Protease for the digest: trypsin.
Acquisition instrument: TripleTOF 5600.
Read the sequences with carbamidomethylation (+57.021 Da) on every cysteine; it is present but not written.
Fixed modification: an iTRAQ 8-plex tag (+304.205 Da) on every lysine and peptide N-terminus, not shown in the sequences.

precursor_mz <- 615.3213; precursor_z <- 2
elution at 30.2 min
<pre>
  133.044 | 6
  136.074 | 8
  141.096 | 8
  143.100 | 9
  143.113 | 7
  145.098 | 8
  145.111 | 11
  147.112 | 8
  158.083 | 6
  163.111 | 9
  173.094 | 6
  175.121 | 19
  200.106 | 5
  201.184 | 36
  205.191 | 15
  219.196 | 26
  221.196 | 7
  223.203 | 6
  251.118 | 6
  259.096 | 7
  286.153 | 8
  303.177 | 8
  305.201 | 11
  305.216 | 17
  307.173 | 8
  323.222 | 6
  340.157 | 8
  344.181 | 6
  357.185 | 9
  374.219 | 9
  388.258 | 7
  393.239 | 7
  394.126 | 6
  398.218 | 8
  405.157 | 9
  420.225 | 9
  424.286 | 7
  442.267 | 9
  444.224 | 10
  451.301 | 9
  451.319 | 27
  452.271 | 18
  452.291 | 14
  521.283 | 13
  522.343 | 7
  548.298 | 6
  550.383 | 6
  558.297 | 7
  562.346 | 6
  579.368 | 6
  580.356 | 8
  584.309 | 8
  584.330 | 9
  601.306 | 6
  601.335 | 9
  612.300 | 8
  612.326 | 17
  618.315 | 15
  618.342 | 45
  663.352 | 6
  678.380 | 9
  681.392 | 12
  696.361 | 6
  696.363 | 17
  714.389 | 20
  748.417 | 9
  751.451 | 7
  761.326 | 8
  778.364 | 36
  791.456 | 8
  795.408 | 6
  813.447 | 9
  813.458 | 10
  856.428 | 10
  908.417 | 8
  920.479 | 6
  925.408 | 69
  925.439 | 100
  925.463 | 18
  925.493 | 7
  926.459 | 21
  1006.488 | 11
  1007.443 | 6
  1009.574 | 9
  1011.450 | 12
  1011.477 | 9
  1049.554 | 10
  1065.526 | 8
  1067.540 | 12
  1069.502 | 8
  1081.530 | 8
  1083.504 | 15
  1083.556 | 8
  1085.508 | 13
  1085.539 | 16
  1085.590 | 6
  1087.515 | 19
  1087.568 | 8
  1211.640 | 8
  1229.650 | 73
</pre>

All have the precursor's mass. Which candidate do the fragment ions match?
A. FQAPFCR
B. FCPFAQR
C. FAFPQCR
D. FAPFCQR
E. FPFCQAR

B

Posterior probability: 99%
Peak assignments:
y5	618.342
y6	778.364
y1	175.121
y4	521.283
b4	856.428
y3-NH3	357.185
y3	374.219
a2	584.309
b2	612.300
y2	303.177
y6-NH3	761.326
y2-NH3	286.153
a1	424.286
immonium C(cam)	133.044
y5-NH3	601.306